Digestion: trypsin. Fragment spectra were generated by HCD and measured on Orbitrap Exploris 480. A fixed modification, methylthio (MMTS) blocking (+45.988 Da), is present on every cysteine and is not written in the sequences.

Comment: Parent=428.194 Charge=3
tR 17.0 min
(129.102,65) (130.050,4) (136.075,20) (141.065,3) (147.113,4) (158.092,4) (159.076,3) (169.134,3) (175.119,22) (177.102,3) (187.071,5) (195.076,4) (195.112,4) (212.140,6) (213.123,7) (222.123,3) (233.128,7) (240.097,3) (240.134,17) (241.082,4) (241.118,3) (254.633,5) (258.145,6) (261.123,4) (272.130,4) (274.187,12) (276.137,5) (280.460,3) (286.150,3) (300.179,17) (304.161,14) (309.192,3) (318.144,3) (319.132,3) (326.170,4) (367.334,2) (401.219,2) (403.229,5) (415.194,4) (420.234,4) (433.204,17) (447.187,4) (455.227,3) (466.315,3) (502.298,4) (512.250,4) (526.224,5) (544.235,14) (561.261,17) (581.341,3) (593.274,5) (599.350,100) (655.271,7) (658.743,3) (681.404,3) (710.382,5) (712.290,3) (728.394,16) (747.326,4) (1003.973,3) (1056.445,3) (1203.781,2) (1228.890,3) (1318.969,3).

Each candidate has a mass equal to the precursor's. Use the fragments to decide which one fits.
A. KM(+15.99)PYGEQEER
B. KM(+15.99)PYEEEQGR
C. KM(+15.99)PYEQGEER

Option A. Matching b and y ions: 7 for A, 4 for B and 5 for C.

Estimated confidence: confident
What each peak is:
* 175.119 = y1
* 304.161 = y2
* 433.204 = y3
* 561.261 = y4
* 747.326 = y6
* 276.137 = b2
* 593.274 = b5
* 158.092 = y1-NH3
* 286.150 = y2-H2O
* 415.194 = y3-H2O
* 544.235 = y4-NH3
* 272.130 = y4-H2O 2+
* 447.187 = y7-NH3 2+
* 212.140 = b2-CH4SO
* 309.192 = b3-CH4SO
* 318.144 = PYG internal
* 136.075 = immonium Y